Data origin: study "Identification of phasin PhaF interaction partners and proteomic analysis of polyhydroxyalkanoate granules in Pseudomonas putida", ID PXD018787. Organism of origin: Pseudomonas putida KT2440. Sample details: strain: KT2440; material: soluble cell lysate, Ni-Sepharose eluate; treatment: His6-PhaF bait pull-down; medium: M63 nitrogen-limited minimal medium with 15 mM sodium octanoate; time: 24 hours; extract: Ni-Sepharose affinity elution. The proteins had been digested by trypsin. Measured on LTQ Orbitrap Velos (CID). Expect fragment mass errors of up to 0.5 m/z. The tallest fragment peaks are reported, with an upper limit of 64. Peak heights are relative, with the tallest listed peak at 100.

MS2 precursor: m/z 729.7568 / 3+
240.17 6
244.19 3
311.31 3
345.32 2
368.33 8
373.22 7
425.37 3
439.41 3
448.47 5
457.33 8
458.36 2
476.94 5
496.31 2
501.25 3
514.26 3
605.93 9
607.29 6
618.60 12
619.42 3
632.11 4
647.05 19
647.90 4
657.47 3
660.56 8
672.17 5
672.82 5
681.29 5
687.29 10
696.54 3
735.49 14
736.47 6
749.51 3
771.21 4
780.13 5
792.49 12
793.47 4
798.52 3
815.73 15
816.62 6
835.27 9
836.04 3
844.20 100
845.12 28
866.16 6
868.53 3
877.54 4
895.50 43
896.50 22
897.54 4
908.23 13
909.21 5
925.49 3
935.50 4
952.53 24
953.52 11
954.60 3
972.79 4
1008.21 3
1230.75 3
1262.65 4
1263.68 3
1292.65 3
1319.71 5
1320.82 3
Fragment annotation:
  457.33 y5
  798.52 y9
  895.50 y10
  1319.71 y14
  660.56 y14^2
  844.20 y18^2
  908.23 y19^2
  605.93 y19^3
  972.79 y20^2
  1008.21 y21^2
  244.19 b3
  373.22 b4
  501.25 b5
  868.53 b9
  1292.65 b13
  647.05 b13^2
  866.16 b18^2
  877.54 y10-H2O
  458.36 y5 isotope
  896.50 y10 isotope
  1320.82 y14 isotope
Rank 1: TAAEKPAAKPAAK[Carbamidomethyl]PAAAKPAAAK - very low; TAAEKPAAK[Carbamidomethyl]PAAKPAAAKPAAAK - very low